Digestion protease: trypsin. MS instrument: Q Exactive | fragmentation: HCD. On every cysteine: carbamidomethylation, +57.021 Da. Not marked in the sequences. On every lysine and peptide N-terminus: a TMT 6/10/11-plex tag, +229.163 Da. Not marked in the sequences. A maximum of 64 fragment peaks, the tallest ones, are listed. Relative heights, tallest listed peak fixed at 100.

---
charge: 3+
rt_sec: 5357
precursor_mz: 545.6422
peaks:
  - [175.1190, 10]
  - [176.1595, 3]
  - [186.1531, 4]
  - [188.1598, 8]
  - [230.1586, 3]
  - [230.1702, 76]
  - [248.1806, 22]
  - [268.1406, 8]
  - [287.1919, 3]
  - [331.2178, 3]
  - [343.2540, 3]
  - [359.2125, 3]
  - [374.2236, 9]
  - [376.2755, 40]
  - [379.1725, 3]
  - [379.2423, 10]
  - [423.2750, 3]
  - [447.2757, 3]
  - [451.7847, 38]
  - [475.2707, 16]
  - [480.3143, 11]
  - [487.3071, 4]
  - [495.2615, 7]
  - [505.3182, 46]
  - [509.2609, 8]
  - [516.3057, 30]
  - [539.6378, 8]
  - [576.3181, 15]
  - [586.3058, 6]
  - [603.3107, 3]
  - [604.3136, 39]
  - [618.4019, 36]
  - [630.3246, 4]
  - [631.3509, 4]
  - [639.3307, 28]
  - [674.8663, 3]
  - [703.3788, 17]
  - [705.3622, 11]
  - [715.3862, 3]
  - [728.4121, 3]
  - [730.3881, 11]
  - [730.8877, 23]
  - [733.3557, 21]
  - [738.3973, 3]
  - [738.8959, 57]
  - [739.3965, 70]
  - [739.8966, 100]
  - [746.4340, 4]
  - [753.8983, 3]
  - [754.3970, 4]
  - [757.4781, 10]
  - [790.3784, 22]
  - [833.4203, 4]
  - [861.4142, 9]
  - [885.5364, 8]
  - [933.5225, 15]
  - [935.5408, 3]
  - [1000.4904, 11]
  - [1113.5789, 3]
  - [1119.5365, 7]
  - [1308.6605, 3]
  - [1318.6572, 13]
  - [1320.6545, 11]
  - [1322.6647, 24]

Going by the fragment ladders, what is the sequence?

Precursor: m/z 545.6422; charge: 3+; neutral mass: 1633.905 Da.

y series from the C-terminal end, starting value H2O + H+ (19.018):
y1 376.2755: +357.2577 = K(+229.16)
y2 505.3182: +129.0427 = E
y3 618.4019: +113.0837 = L/I
Subtracting the last y ion from MH+: 1016.51 = an unresolved gap

b series, reading in from the N-terminus, initial value a proton (1.007):
b1 287.1919: +286.1846 = G with the terminal +229.16
b2 374.2236: +87.0317 = S
b3 475.2707: +101.0471 = T
b4 604.3136: +129.0429 = E
b5 733.3557: +129.0421 = E
b6 790.3784: +57.0227 = G
b7 861.4142: +71.0358 = A

Joining the ladders at b 861.4142 and y 618.4019: 156.10 = R

Calculated mass 1633.904 Da; matched peptide GSTEEGARLEK. Caveat: nothing in these steps tells L from I.

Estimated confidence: 0.99
Ions assigned: whole tag 230.17, y_2 505.32, y_1 376.28, b_4 604.31, y_6++ 451.78, y_3 618.40, y_7++ 516.31, b_6 790.38, b_5 733.36, b_3 475.27, a_4 576.32, b_8-NH3 1000.49, a_5 705.36, y_4-NH3 757.48, y_4-NH3++ 379.24, b_2 374.22, b_7 861.41, precursor-H2O+++ 539.64, y_6-NH3 885.54, b_8++ 509.26, b_4-H2O 586.31, a_7 833.42, b_10++ 630.32, y_2-H2O 487.31, y_9++ 631.35, y_10++ 674.87, b_1 287.19, a_3 447.28, b_9-NH3 1113.58, y_5++ 423.28